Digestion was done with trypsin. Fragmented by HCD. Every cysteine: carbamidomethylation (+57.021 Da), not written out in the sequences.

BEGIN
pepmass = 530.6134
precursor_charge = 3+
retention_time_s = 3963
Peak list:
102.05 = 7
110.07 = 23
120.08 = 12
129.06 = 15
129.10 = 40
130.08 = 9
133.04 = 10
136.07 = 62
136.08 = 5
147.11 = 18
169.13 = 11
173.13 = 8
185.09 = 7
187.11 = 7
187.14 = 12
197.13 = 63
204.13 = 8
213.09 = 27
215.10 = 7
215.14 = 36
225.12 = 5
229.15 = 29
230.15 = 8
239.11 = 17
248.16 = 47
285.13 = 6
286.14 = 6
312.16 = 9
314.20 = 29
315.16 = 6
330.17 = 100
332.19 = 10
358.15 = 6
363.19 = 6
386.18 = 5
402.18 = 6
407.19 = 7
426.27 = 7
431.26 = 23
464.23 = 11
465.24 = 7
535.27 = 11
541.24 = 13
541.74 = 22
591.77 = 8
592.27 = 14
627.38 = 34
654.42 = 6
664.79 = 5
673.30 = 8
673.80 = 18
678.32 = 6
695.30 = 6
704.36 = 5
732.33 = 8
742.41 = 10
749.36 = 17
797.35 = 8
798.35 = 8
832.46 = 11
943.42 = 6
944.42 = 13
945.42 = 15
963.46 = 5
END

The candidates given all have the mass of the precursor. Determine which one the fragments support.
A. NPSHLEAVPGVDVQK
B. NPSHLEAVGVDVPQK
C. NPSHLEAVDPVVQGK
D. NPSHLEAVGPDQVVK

C, that is, NPSHLEAVDPVVQGK.

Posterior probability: 99%
Fragment ions:
m/z 110.07: imm. H
m/z 130.08: y1-NH3+
m/z 147.11: y1+
m/z 187.11: y2-NH3+
m/z 204.13: y2+
m/z 286.14: int AVD
m/z 312.16: int VDP
m/z 314.20: y6++
m/z 315.16: y3-NH3+
m/z 332.19: y3+
m/z 431.26: y4+
m/z 627.38: y6+
m/z 678.32: b6+
m/z 732.33: b7-NH3+
m/z 742.41: y7+
m/z 749.36: b7+
m/z 963.46: b9+